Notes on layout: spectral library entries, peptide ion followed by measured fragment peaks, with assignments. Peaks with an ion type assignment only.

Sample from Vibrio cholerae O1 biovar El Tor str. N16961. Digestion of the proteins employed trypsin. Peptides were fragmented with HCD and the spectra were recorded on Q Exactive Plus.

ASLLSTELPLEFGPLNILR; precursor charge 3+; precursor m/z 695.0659
102.055[0.151] [imm. E];120.081[0.619] [imm. F];127.087[0.031] [internal GP-CO];141.066[0.031] [b2-H2O];155.081[0.037] [internal GP]
159.076[0.035] [b2];175.119[0.190] [y1];183.148[0.335] [internal LP-CO];201.122[0.070] [internal SL];211.143[0.235] [internal LP]
243.133[0.034] [internal EL];254.149[0.400] [b3-H2O];272.159[0.187] [b3];288.201[0.107] [y2];300.118[0.095] [internal STE-H2O]
314.207[0.040] [internal SLL];318.128[0.091] [internal STE];325.186[0.029] [internal PLN];340.186[0.299] [internal ELP];357.248[0.066] [a4]
363.236[0.237] [y6²⁺];385.244[0.076] [b4];401.285[0.069] [y3];431.212[0.105] [internal LSTE];465.281[0.032] [y8²⁺]
515.329[0.286] [y4];628.413[0.188] [y5];634.870[0.042] [y11²⁺];684.353[0.139] [b7-H2O];702.366[0.079] [b7]
725.463[0.828] [y6];765.457[0.029] [y7-NH3];782.485[1.000] [y7];797.436[0.089] [b8-H2O];815.451[0.151] [b8]
912.509[0.040] [b9];929.554[0.711] [y8];1058.593[0.363] [y9];1171.669[0.037] [y10];1268.735[0.363] [y11]
Confidence in the match: 99%